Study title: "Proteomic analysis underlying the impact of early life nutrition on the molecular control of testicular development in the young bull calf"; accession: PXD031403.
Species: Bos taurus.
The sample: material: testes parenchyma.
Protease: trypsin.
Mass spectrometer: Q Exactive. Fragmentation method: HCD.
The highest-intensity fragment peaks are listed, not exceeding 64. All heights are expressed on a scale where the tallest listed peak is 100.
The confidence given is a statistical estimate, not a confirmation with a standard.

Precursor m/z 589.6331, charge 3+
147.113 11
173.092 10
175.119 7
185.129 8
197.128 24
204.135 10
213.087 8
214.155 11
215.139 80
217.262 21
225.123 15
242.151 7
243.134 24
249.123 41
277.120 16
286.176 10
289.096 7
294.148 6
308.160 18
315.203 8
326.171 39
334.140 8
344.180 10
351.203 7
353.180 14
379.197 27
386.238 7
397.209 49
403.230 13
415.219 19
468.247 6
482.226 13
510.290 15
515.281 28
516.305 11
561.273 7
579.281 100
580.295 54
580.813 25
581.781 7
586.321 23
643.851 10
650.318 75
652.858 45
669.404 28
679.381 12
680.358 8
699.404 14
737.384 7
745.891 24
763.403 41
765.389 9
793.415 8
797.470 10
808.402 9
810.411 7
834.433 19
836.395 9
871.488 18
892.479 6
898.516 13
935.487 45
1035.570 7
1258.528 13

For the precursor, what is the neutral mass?
1765.877 Da, found by subtracting 1.00728 from the m/z and multiplying the difference by 3.

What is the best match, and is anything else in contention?
FEGEPATHTQPGVQLR
Confidence in the match: 99%

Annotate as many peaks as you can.
175.12 y1
249.12 a2
277.12 b2
334.14 b3
643.85 y12-H2O++
652.86 y12++
669.40 y6
737.38 y14-NH3++
745.89 y14++
797.47 y7
810.41 y15++
898.52 y8
1035.57 y9
Probably mixed in: EITALAPSTM[+15.9949]K, 2+, precursor 589.31. Ions: y1 147.11, b2 243.13, y2 294.15, b3 344.18, b4 415.22, y4 482.23, y5 579.28, y6 650.32, y7 763.40, y9 935.49